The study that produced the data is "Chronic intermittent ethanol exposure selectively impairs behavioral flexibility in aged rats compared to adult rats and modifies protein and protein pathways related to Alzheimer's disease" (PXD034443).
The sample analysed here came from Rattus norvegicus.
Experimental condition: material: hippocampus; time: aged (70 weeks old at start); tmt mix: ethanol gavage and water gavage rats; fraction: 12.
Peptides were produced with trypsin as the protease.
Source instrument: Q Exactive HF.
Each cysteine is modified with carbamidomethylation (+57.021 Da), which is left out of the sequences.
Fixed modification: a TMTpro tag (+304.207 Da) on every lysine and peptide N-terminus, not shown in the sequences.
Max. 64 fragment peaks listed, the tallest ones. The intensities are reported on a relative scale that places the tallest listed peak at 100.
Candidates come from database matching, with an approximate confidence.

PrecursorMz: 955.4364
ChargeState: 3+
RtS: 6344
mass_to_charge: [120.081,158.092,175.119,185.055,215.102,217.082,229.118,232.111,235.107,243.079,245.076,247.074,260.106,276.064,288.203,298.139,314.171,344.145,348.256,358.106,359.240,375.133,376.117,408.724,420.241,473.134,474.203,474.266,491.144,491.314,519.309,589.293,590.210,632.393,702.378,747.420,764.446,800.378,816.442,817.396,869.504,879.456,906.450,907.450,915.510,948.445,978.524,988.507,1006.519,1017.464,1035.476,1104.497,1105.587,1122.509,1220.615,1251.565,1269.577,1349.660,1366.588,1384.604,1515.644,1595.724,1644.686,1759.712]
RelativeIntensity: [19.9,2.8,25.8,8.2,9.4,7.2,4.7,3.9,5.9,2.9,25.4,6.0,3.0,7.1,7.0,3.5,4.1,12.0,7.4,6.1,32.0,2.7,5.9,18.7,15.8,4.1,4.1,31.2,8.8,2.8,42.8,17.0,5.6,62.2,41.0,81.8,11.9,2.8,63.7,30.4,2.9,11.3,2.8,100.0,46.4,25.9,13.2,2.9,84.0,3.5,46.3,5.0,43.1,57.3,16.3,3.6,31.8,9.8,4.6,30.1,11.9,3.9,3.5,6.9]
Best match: DVLDCVVDEMDFSSMDLDDALR, near certain
Formula: C113[13C]7H191N27[15N]2O45S3; Calculated monoisotopic mass: 2863.2887 Da; Neutral mass: 2863.287 Da; Order not shown by the fragments: none
Fragment annotation:
| m/z | ion |
|---|---|
| 120.081 | imm. F |
| 158.092 | y1-NH3+ |
| 175.119 | y1+ |
| 215.102 | int VD |
| 217.082 | int DE-CO |
| 229.118 | int LD |
| 232.111 | int CV-CO |
| 235.107 | int FS |
| 245.076 | int DE |
| 247.074 | int MD |
| 260.106 | int CV |
| 276.064 | int DC |
| 288.203 | y2+ |
| 314.171 | int VVD |
| 344.145 | int VDE |
| 358.106 | int DEM-H2O |
| 359.240 | y3+ |
| 375.133 | int DCV |
| 376.117 | int DEM |
| 420.241 | b1+ |
| 474.203 | int DCVV |
| 474.266 | y4+ |
| 491.144 | int DEMD |
| 491.314 | a2+ |
| 519.309 | b2+ |
| 589.293 | y5+ |
| 632.393 | b3+ |
| 702.378 | y6+ |
| 747.420 | b4+ |
| 800.378 | y7-NH3+ |
| 817.396 | y7+ |
| 879.456 | a5+ |
| 907.450 | b5+ |
| 948.445 | y8+ |
| 978.524 | a6+ |
| 988.507 | b6-H2O+ |
| 1006.519 | b6+ |
| 1017.464 | y9-H2O+ |
| 1035.476 | y9+ |
| 1104.497 | y10-H2O+ |
| 1105.587 | b7+ |
| 1122.509 | y10+ |
| 1220.615 | b8+ |
| 1251.565 | y11-H2O+ |
| 1269.577 | y11+ |
| 1349.660 | b9+ |
| 1366.588 | y12-H2O+ |
| 1384.604 | y12+ |
| 1515.644 | y13+ |
| 1595.724 | b11+ |
| 1644.686 | y14+ |
| 1759.712 | y15+ |